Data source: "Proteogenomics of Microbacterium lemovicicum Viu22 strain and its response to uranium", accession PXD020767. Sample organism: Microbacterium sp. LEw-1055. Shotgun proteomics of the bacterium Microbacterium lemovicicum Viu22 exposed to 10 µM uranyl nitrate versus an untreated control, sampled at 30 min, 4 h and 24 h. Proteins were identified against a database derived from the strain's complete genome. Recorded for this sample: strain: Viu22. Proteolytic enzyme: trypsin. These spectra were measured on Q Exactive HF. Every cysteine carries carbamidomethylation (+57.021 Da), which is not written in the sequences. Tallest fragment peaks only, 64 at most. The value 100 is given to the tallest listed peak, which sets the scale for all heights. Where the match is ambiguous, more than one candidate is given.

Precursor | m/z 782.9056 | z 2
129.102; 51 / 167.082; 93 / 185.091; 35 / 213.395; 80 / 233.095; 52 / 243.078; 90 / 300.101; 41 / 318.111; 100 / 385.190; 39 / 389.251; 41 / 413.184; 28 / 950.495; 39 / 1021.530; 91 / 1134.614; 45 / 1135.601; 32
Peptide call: EMGLLAADEFVNKK [90%]
Modified residues: none | Elemental formula: C69H113N17O22S | Monoisotopic mass: 1563.7967 Da | Error: -0.0 ppm | Backbone bonds with an ion: 5 of 13 | Residues whose order the peaks leave open: E1-G3, A7-V11, N12-K14
Interpreted peaks: 129.102 = y(1)-H2O, 233.095 = a(2), 243.078 = b(2)-H2O, 300.101 = b(3)-H2O, 318.111 = b(3), 389.251 = y(3), 413.184 = b(4)-H2O, 950.495 = y(8), 1021.530 = y(9), 1134.614 = y(10)